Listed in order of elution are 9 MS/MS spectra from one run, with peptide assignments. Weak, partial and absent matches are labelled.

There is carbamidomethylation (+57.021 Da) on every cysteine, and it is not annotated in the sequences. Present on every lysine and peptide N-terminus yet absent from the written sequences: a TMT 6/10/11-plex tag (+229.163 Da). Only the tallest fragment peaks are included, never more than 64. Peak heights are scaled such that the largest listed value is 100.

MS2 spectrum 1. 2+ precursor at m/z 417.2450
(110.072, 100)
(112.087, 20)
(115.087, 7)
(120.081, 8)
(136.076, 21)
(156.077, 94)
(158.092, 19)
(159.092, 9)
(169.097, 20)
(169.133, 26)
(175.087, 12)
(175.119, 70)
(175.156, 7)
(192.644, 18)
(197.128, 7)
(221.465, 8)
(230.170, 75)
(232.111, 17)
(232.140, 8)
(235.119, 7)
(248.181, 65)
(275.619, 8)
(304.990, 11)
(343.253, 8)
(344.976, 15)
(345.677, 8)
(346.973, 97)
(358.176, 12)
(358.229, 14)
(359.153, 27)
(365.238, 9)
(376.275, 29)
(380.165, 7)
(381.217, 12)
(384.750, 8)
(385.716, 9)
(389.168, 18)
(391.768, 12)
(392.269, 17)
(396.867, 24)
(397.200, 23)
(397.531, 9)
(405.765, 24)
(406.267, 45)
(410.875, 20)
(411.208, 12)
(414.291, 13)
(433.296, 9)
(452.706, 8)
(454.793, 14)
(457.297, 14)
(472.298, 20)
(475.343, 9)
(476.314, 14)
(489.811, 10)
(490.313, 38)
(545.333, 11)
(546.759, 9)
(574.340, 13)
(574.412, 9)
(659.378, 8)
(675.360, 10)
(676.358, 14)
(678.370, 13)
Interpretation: not identified

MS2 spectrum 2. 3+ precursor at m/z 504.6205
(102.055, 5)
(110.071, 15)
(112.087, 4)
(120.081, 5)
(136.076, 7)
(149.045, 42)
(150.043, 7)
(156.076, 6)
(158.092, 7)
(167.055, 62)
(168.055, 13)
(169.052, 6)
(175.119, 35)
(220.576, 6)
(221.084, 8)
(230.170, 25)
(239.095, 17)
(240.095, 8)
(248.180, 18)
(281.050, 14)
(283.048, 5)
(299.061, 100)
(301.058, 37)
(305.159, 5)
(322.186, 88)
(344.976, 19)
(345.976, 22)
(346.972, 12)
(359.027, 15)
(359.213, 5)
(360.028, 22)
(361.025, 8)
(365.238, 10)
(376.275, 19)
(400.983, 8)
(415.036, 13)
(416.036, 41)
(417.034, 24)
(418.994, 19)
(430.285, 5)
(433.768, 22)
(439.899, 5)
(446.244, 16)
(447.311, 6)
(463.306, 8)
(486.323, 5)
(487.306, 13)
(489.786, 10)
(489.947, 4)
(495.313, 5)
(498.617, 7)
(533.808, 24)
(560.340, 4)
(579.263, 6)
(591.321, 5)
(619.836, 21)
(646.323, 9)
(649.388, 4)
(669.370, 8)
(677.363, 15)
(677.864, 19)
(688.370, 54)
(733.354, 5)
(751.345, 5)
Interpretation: unidentified

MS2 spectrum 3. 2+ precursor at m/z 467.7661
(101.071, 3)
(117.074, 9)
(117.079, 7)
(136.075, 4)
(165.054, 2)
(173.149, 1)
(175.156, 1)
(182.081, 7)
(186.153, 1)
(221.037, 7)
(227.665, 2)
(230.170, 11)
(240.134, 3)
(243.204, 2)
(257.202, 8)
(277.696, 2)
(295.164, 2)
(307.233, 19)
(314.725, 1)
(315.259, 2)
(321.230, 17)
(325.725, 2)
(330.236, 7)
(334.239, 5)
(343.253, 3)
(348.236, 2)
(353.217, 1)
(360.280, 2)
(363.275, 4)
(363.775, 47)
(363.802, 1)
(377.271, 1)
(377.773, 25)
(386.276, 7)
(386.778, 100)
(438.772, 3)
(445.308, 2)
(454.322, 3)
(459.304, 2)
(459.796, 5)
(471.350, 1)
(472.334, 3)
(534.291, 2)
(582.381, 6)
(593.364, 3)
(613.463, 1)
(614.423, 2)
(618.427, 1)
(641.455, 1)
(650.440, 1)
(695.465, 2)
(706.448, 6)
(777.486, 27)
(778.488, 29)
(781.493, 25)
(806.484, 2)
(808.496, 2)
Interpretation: unidentified

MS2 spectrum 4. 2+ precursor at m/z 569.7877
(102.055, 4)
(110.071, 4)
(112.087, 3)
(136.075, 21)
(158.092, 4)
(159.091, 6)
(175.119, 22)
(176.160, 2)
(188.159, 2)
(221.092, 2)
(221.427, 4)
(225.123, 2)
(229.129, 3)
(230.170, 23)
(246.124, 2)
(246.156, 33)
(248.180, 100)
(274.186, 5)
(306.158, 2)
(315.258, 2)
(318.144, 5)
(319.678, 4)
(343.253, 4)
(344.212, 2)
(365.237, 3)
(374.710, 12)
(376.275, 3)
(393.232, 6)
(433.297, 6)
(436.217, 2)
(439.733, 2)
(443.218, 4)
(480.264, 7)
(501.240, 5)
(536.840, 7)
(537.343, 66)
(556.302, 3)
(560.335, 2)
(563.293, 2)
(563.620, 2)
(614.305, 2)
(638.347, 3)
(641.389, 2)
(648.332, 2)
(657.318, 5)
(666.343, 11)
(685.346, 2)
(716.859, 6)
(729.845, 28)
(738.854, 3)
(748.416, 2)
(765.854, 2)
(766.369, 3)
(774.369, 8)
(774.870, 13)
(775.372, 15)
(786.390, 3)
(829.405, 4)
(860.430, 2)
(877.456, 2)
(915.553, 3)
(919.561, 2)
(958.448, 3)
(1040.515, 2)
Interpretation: unknown

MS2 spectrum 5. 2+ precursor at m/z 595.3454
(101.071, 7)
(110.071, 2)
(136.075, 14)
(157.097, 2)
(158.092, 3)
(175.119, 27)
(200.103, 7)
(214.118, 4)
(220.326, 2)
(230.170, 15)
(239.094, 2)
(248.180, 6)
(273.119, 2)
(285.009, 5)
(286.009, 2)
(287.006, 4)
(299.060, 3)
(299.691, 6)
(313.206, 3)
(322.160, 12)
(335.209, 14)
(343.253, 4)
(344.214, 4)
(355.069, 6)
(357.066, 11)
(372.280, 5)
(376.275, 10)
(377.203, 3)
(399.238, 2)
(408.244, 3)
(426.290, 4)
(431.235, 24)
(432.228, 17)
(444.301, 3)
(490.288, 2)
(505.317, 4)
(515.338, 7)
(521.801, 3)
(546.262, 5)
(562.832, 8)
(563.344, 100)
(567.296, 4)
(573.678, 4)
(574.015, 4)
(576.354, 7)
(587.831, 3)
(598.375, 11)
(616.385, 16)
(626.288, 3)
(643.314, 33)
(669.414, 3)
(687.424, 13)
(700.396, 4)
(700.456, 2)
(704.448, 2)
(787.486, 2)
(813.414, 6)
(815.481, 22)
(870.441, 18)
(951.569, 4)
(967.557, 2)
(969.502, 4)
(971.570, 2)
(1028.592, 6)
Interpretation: M(+15.99)IPVTLDR, 30%
Annotated peaks:
175.119,y1
700.396,y6
377.203,b1
490.288,b2
158.092,y1-NH3
273.119,y2-NH3
426.290,b2-CH4SO
951.569,b7-CH4SO
563.344,parent-CH4SO++
230.170,cleaved tag
Probable co-eluting peptide: LTATAQVGGLPDGQAR/3 at m/z 595.33, with y4 431.235, b2 444.301, b3 515.338, y5 546.262, b4 616.385, y6 643.314, b5 687.424, b6 815.481, y9 870.441, b8 971.570, b9 1028.592

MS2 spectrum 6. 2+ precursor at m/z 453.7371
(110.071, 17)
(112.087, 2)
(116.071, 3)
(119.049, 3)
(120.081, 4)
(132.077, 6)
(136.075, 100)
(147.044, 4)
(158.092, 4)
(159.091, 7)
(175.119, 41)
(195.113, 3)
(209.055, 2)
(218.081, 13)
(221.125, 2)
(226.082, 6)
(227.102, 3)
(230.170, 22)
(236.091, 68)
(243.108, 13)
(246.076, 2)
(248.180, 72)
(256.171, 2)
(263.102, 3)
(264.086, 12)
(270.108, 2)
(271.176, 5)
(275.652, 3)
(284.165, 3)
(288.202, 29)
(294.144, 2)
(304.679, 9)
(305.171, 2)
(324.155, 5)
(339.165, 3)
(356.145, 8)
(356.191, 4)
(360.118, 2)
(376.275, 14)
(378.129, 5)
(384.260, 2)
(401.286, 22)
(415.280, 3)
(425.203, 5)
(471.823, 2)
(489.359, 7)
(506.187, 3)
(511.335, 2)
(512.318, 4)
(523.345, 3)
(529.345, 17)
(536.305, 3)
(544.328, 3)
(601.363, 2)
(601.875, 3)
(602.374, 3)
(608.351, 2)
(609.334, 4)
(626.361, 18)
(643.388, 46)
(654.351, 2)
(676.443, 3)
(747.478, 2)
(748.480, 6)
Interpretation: not identified

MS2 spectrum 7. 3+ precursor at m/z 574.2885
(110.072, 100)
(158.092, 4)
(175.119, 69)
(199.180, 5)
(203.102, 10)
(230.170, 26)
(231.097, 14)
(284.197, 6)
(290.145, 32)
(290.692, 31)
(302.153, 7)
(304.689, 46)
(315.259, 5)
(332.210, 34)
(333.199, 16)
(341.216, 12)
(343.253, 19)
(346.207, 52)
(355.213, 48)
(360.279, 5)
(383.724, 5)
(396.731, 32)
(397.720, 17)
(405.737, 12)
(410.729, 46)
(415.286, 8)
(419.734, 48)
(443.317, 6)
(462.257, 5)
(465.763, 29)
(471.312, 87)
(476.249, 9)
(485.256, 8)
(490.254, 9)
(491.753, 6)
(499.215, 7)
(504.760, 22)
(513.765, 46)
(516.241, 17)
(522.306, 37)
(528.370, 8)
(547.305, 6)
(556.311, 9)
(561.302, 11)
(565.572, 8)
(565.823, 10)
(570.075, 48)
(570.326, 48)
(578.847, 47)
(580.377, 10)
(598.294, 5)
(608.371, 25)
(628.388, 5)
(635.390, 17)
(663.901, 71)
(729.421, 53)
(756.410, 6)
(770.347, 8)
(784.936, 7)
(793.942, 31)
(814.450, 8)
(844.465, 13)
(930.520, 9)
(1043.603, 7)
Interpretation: LGLDADHGDFFER, 60%
Annotated peaks:
175.119,y1
598.294,y4
770.347,y6
343.253,b1
628.388,b4
814.450,b6
476.249,b7++
504.760,b8++
158.092,y1-NH3
315.259,a1
110.072,immonium H
230.170,cleaved tag
Probable co-eluting peptide: LQHTEMGLLLGKPEDR/4 at m/z 574.58, with y2 290.145, b2 471.312, y4 516.241, b3 608.371, y6 930.520, y7 1043.603

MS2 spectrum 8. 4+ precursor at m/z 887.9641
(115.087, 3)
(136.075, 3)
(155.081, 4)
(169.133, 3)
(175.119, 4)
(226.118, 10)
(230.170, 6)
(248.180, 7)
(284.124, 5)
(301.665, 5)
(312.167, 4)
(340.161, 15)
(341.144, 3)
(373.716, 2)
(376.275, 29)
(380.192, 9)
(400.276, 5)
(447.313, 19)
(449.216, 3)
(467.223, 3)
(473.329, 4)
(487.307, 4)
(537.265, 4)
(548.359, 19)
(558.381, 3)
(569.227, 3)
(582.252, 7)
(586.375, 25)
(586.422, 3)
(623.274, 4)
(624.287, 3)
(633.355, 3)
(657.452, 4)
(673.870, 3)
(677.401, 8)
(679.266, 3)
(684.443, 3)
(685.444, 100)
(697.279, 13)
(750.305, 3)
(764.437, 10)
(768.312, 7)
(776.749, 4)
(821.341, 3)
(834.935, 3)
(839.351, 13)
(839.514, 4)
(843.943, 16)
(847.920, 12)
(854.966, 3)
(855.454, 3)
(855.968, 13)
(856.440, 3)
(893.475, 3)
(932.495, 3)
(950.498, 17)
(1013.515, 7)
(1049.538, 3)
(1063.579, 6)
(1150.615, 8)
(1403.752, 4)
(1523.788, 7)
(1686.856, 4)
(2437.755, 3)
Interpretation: AVSVVPGPQSDDAAPQNPGEGPVSLGESETAK, 99%
Mods: only the fixed ones
Calculated mass: 3547.8048 Da
Share of listed intensity explained: 74%
Annotated peaks:
376.275,y1
447.313,y2
548.359,y3
677.401,y4
764.437,y5
893.475,y6
950.498,y7
1063.579,y8
1150.615,y9
673.870,y11++
1403.752,y12
1686.856,y15
843.943,y15++
1013.515,y18++
400.276,b2
487.307,b3
586.375,b4
685.444,b5
839.514,b7
1523.788,b14
373.716,y5-H2O++
932.495,y7-H2O
834.935,y15-H2O++
558.381,a4
657.452,a5
155.081,int PG
226.118,int PQ
284.124,int PGE
340.161,int PQN
341.144,int PGEG
380.192,int PGPQ
467.223,int PGPQS
537.265,int PGEGPV
582.252,int PGPQSD
623.274,int PQNPGE
230.170,cleaved tag

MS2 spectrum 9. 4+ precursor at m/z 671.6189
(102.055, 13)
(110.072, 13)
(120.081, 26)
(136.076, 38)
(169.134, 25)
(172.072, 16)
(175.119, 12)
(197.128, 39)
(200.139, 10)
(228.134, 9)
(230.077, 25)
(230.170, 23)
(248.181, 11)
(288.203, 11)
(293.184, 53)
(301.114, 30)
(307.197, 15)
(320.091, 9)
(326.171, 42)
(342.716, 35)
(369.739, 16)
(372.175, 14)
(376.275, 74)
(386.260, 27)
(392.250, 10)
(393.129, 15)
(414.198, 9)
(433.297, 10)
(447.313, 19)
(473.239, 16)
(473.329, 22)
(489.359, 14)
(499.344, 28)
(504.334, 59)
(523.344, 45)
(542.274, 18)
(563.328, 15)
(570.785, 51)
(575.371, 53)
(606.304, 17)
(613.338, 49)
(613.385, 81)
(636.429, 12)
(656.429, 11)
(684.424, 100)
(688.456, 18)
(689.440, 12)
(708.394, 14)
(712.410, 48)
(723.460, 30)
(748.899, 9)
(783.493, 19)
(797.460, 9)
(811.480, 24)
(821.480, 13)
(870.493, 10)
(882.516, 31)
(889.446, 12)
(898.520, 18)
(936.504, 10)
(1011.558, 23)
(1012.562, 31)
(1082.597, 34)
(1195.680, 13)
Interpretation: unknown

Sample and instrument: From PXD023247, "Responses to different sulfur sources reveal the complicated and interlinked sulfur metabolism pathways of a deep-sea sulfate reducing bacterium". The sample was obtained from Oceanidesulfovibrio marinus. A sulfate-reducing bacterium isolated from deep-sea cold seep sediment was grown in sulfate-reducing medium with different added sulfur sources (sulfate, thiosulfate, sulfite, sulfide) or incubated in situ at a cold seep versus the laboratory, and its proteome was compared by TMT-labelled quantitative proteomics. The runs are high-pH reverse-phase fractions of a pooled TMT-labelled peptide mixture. Experimental condition: run type: fraction series; strain: CS1; material: cells. enzyme=trypsin. The instrument was Q Exactive Plus, and the fragmentation method was HCD.